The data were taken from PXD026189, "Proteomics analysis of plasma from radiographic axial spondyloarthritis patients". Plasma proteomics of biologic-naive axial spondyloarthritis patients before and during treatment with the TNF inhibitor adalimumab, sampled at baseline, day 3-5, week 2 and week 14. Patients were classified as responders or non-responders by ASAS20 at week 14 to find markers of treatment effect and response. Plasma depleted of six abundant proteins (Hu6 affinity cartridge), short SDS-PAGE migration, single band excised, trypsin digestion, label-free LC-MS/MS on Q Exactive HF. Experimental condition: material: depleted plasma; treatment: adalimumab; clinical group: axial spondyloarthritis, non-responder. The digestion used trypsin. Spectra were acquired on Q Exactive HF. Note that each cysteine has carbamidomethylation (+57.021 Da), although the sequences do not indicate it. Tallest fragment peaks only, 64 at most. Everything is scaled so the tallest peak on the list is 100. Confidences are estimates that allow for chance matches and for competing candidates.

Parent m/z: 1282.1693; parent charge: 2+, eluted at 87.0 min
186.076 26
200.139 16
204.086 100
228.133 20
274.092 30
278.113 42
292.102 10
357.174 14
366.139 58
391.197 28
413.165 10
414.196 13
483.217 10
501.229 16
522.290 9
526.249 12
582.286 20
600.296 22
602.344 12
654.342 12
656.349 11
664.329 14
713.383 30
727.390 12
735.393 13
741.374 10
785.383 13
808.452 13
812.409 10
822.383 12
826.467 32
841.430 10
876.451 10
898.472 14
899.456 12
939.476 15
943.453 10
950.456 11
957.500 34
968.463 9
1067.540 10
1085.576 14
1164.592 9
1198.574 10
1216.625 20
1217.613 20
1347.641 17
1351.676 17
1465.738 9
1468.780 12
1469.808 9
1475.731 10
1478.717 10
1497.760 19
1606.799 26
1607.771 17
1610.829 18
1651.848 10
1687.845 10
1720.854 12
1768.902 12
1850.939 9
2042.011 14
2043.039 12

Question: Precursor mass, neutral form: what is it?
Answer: 2562.324 Da, from (m/z − 1.00728) × 2.

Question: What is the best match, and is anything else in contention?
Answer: AVDQSVLLMKPDAELSASSVYNLL, probability 99%

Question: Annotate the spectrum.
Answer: 391.197 internal YNL, 413.165 internal PDAE, 414.196 b4, 483.217 b5-H2O, 501.229 b5, 522.290 y4, 526.249 internal PDAEL, 582.286 b6-H2O, 600.296 b6, 713.383 b7, 808.452 b8-H2O, 826.467 b8, 876.451 b17-NH3²⁺, 939.476 b9-H2O, 957.500 b9, 1085.576 b10, 1216.625 b23²⁺, 1351.676 b13-NH3, 1478.717 y14, 1497.760 b14, 1606.799 y15, 1610.829 b15, 1720.854 y16-NH3, 1768.902 b17, 1850.939 y17, 2042.011 b20

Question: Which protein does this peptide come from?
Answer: Alpha-2-macroglobulin (A2M, P01023), residues 599 to 622.

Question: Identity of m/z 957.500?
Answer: The peak at m/z 957.500 is b9: the first 9 residues (AVDQSVLLM), charge 1+.

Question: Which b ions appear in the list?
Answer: b4, b5, b6, b7, b8, b9, b10, b14, b15, b17, b20 and b23.